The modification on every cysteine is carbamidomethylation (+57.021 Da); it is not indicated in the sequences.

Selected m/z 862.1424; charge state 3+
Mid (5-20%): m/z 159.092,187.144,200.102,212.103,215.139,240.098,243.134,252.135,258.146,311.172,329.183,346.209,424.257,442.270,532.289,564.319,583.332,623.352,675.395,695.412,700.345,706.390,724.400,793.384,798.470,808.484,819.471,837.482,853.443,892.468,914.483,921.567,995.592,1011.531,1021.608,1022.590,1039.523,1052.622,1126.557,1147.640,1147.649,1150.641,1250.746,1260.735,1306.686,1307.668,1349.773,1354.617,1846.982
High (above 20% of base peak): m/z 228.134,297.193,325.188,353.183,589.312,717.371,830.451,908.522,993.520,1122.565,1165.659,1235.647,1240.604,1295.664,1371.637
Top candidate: VQTLPAKPSAATLALEYLQGWAQK
Confidence in the match: secure, 99%
Alternatives: none
Intensity explained: 49%; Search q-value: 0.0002; Organism: Mus musculus; Measured neutral mass: 2583.405 Da; Order not shown by the fragments: V1-Q2, P5-K7, P8-T12, A22-K24
Peak annotations: 159.09 = imm(W), 187.14 = int. TL-CO, 200.10 = int. AQ, 215.14 = int. TL, 228.13 = b2, 243.13 = int. LE, 258.15 = y2-NH3, 297.19 = int. PAK, 311.17 = b3-H2O, 329.18 = b3, 346.21 = y3, 424.26 = b4-H2O, 442.27 = b4, 532.29 = y4, 583.33 = b12++, 589.31 = y5, 675.40 = b14++, 700.35 = y6-NH3, 717.37 = y6, 830.45 = y7, 993.52 = y8, 1122.57 = y9, 1147.65 = b12-H2O, 1165.66 = b12, 1235.65 = y10, 1260.74 = b13-H2O, 1306.69 = y11, 1349.77 = b14, 1846.98 = y17

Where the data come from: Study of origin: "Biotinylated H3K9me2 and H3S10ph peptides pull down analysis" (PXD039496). Sample source (organism): Mus musculus. Proteins were cut into peptides with trypsin. Spectra from Orbitrap Fusion Lumos. Peaks come from MaxQuant's processed lists, in which most multiply charged fragments are given as 1+.